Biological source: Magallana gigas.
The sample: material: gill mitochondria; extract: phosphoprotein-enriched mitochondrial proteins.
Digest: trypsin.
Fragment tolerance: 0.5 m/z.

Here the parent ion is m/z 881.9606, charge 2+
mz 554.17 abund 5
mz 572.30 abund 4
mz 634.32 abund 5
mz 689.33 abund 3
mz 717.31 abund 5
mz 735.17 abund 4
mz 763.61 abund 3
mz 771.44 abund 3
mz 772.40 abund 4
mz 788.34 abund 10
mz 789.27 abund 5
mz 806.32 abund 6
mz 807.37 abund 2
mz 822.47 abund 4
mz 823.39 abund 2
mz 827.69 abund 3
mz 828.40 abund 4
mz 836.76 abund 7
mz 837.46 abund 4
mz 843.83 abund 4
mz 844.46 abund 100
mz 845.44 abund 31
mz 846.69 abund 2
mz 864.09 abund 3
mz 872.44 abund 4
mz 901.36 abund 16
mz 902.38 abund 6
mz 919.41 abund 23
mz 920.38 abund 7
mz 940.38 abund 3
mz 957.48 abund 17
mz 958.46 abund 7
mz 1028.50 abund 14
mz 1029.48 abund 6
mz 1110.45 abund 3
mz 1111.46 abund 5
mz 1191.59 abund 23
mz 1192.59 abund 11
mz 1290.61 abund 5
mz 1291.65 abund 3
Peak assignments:
ion	m/z
y6	634.32
y8	844.46
y9	957.48
y10	1028.50
y11	1191.59
y12	1290.61
b6	572.30
b7	735.17
b8	806.32
b9	919.41
y9-NH3	940.38
b6-H2O	554.17
b7-H2O	717.31
b8-H2O	788.34
b9-H2O	901.36
b11-H2O	1111.46
b8 iso1	807.37
y8 iso1	845.44
b9 iso1	920.38
y9 iso1	958.46
y10 iso1	1029.48
y11 iso1	1192.59
y12 iso1	1291.65
Plausible peptides: {"TEGGQVYAIPLGGMLTR": "90%"}
Modifications: none; Formula: C77H127N21O24S; Mass error: -1.0 ppm; Bond coverage: 6 of 16; Observed mass: 1761.907 Da; Order taken from the database: T1-Q5, P10-L11, G12-R17